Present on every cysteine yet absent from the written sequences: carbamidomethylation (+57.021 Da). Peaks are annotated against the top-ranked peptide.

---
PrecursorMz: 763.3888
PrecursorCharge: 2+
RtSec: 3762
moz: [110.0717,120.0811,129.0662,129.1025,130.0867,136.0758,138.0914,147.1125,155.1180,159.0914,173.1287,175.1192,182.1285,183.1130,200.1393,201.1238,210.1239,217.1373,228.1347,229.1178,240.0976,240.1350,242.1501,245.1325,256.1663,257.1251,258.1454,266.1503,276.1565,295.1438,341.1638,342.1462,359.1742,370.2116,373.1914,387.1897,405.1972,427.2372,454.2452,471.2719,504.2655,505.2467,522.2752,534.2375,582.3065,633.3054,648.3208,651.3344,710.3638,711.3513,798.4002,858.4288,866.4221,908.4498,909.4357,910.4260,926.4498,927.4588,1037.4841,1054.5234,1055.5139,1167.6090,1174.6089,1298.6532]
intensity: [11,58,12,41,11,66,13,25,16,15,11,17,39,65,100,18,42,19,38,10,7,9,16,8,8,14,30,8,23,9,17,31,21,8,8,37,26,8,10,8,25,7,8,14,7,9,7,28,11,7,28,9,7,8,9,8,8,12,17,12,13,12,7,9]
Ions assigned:
- y(1) +K, 147.1125
- y(2) +E, 276.1565
- y(3) +E, 405.1972
- y(4) +V, 504.2655
- y(5) +F, 651.3344
- y(6) +F, 798.4002
- y(7) +Q, 926.4498
- y(8) +Q, 1054.5234
- y(9) +L, 1167.6090
- y(10) +M, 1298.6532
- b(2) +QV, 228.1347
- b(3) +M, 359.1742
- y(1)-H2O, 129.1025
- y(1)-NH3, 130.0867
- y(2)-H2O, 258.1454
- y(3)-H2O, 387.1897
- y(7)-H2O, 908.4498
- y(7)-NH3, 909.4357
- y(8)-NH3, 1037.4841
- b(2)-H2O, 210.1239
- b(3)-H2O, 341.1638
- b(3)-NH3, 342.1462
- b(4)-H2O, 454.2452
- b(5)-H2O, 582.3065
- b(6)-H2O, 710.3638
- b(6)-NH3, 711.3513
- b(7)-NH3, 858.4288
- a(2), 200.1393
- int(VE-CO), 201.1238
- int(ML-CO), 217.1373
- int(VE), 229.1178
- int(LQ), 242.1501
- int(ML), 245.1325
- int(QQ), 257.1251
- int(FF), 295.1438
- int(MLQ), 373.1914
- imm(F), 120.0811
Interpretation: QVMLQQFFVEEK
Confidence: very high, 99%
Modified residues: none
Molecular formula: C70H108N16O20S
Calculated mass: 1524.7647 Da
Precursor mass error: -1.1 ppm
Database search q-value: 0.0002
Protein: Uncharacterized protein (RRG08_017887, A0AAE0XQD7)
Species: Elysia crispata
Order not fixed by the main ion series: Q1-V2

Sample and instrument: Sample origin: Elysia crispata. Mucus extracted in Tris/urea/SDS buffer, reduced, alkylated, acetone-precipitated; SDS-PAGE, in-gel trypsin digestion; nanoLC (EASY-Spray C18, 120 min gradient) on Q Exactive Orbitrap MS/MS. Sample conditions: material: mucus; time: adult. Digest: trypsin. Measured on Q Exactive (HCD).